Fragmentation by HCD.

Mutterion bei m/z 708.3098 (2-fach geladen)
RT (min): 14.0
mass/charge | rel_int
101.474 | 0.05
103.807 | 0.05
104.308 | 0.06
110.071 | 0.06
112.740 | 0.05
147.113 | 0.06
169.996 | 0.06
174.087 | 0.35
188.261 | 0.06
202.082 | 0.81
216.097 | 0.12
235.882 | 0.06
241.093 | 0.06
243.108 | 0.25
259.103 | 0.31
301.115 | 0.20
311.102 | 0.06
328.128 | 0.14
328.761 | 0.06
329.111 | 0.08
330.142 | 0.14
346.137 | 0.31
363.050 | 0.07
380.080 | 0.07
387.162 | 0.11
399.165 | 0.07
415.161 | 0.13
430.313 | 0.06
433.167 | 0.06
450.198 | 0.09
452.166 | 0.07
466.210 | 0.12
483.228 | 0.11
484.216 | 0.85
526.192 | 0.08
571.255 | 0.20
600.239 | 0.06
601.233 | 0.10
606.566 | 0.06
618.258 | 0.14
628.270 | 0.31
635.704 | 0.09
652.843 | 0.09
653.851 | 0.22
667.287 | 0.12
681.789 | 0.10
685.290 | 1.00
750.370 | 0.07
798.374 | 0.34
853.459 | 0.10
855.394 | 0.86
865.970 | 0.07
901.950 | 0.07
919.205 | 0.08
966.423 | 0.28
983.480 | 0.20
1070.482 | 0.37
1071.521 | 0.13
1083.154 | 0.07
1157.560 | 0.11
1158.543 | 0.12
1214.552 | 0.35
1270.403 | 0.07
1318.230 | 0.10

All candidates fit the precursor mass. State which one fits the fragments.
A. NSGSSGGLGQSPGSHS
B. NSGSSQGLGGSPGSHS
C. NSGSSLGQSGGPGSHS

B, sequence NSGSSQGLGGSPGSHS.

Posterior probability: 99%
Peak identities: 110.07 [Imm-H], 174.09 [a2], 202.08 [b2], 216.10 [internal SQ], 241.09 [b3-18], 243.11 [y2], 259.10 [b3], 328.13 [b4-18], 329.11 [b4-17], 330.14 [y3], 346.14 [b4], 387.16 [y4], 415.16 [b5-18], 433.17 [b5], 466.21 [y5-18], 483.23 [y11-18(2+)], 484.22 [y5], 571.26 [y6], 600.24 [b7-18], 628.27 [y7], 667.29 [y8-18], 685.29 [y8], 798.37 [y9], 855.39 [y10], 966.42 [y11-17], 1070.48 [y12], 1214.55 [y14]